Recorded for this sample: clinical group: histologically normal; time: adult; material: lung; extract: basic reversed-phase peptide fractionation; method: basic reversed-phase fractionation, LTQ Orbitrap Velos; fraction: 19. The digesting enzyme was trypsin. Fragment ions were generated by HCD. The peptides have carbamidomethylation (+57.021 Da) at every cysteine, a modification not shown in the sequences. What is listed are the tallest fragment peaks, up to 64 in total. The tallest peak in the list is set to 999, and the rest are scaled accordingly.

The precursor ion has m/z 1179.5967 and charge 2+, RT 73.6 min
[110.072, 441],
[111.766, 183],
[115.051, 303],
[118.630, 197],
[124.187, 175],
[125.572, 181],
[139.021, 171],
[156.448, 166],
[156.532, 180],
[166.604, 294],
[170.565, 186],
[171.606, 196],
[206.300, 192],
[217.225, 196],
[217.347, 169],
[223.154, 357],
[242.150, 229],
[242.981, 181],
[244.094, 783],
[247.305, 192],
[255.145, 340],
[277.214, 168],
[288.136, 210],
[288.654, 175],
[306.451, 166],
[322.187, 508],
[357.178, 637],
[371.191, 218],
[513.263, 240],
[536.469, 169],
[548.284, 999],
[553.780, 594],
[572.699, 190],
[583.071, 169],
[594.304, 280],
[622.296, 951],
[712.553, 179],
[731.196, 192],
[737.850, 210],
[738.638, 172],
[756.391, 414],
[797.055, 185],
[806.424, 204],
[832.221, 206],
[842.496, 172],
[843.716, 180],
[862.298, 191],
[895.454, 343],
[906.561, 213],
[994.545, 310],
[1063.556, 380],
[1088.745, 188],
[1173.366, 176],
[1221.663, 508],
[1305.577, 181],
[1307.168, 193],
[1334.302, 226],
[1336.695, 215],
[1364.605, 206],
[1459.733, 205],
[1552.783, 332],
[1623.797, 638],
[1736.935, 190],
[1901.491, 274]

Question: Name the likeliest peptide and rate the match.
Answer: (+43.01)-AELQHIATDDNLVFTVPEFR
Estimated confidence: confident

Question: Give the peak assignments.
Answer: 110.072 [immonium H], 115.051 [b1], 244.094 [b2], 322.187 [y2], 357.178 [b3], 371.191 [internal-ELQ], 548.284 [y4], 594.304 [a5], 622.296 [b5], 806.424 [b7], 994.545 [y8], 1221.663 [y10], 1336.695 [y11], 1552.783 [y13], 1623.797 [y14]

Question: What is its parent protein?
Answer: Collagen alpha-3(VI) chain (COL6A3, P12111), residues 387 to 406.

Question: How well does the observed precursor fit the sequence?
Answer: The calculated m/z equals 1179.5899; accordingly, the error equals +5.8 ppm.

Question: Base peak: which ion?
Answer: m/z 548.284 is due to y4, that is, the last 4 residues (PEFR), charge 1+.